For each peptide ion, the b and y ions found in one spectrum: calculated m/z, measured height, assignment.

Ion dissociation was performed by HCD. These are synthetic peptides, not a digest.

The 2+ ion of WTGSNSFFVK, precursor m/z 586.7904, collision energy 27
147.1128 24 y1
246.1812 10 y2
288.1343 21 b2
393.2496 16 y3
540.3181 8 y4
627.3501 10 y5
741.3930 7 y6
828.4250 12 y7
885.4465 100 y8
986.4942 51 y9
1026.4680 7 b9

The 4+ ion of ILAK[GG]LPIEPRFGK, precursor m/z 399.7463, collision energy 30
147.1128 3 y1
204.1343 2 y2
227.1754 26 b2
254.1555 3 y4^2+
270.6788 4 b4^2+
298.2125 4 b3
302.6819 30 y5^2+
315.1835 15 y8^3+
351.2027 3 y3
367.2032 3 y6^2+
423.7452 7 y7^2+
457.2699 6 y11^3+
472.2716 100 y8^2+
494.9646 2 y12^3+
507.3038 3 y4
528.8137 20 y9^2+
540.3504 17 b4
604.3566 93 y5
649.8826 2 y10^2+
653.4344 2 b5
685.4012 2 y11^2+
733.3992 49 y6
846.4832 26 y7
943.5359 21 y8
1056.6200 3 y9

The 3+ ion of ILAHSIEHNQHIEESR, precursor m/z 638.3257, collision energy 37
175.1190 32 y1
227.1754 60 b2
262.1510 100 y2
385.6932 31 y6^2+
391.1936 39 y3
435.2714 11 b4
520.2361 79 y4
575.2734 46 y9^2+
633.3203 86 y5
639.7947 15 y10^2+
696.3367 14 y11^2+
739.8528 92 y12^2+
770.3792 76 y6
808.3822 33 y13^2+
843.9008 40 y14^2+
898.4377 42 y7
900.4428 10 y15^2+
1012.4807 57 y8
1149.5396 35 y9
1278.5822 20 y10